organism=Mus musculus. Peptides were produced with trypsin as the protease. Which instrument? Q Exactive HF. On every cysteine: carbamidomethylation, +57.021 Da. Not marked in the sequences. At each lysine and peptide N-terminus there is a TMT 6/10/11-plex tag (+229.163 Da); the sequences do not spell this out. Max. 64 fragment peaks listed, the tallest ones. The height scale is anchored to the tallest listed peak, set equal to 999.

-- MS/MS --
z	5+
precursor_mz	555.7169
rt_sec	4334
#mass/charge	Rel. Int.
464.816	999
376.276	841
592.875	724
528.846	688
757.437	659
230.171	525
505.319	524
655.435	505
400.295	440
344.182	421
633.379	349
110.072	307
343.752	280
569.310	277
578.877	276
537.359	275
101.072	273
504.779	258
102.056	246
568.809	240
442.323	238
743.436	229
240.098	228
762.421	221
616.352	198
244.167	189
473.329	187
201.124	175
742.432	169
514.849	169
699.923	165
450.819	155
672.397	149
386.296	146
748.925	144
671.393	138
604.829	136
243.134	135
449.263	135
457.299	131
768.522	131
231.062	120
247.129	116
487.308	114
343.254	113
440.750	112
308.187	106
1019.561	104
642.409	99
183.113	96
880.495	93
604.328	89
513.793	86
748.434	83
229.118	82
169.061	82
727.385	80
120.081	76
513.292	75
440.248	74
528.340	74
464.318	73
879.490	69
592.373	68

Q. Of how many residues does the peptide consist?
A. Peptide length = 18 residues.

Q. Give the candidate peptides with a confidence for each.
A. VKLEQQVDDLEGSLEQEK
Estimated confidence: confident

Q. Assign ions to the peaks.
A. 376.276 [y1]; 505.319 [y2]; 633.379 [y3]; 762.421 [y4]; 1019.561 [y7]; 343.752 [b2++]; 400.295 [b3++]; 464.816 [b4++]; 528.846 [b5++]; 592.875 [b6++]; 642.409 [b7++]; 699.923 [b8++]; 757.437 [b9++]; 487.308 [y2-H2O]; 616.352 [y3-NH3]; 308.187 [y3-H2O++]; 748.434 [b9-H2O++]; 748.925 [b9-NH3++]; 183.113 [internal SL-H2O]; 201.124 [internal SL]; 229.118 [internal DL]; 231.062 [internal DD]; 243.134 [internal LE]; 101.072 [Q immonium]; 102.056 [E immonium]; 230.171 [cleaved tag]

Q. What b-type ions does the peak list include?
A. b2, b3, b4, b5, b6, b7, b8 and b9.